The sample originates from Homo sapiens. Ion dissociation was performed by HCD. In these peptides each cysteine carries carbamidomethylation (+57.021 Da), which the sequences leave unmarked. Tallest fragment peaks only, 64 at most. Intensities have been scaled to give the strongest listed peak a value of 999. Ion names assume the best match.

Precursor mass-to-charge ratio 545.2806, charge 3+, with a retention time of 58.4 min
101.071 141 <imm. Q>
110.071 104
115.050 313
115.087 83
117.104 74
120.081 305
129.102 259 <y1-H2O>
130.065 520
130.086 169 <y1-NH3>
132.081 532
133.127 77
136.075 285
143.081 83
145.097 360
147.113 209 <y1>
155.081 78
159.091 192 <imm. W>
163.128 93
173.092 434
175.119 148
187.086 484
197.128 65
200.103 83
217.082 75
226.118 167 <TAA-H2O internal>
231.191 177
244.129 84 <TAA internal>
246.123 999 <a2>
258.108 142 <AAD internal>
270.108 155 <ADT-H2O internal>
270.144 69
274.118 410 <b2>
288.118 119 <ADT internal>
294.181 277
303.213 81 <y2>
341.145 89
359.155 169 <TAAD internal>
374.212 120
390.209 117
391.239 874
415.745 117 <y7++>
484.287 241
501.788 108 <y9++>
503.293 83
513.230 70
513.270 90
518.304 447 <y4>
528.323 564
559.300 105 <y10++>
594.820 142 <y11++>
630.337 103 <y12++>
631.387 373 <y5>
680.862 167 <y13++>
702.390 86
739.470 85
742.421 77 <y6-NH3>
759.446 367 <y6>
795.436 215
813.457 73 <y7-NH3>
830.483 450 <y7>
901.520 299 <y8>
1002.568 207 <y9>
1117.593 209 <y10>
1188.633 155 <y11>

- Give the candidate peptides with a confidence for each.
    SWTAADTAAQISQRK, high

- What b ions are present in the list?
  b2.

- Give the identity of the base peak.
  The signal at m/z 246.123 corresponds to a2, namely the first 2 residues (SW), charge 1+, minus CO.

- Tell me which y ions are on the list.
  y1, y2, y4, y5, y6, y7, y8, y9, y10, y11, y12 and y13.

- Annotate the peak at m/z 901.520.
  The signal at m/z 901.520 corresponds to y8, namely the last 8 residues (AAQISQRK), charge 1+.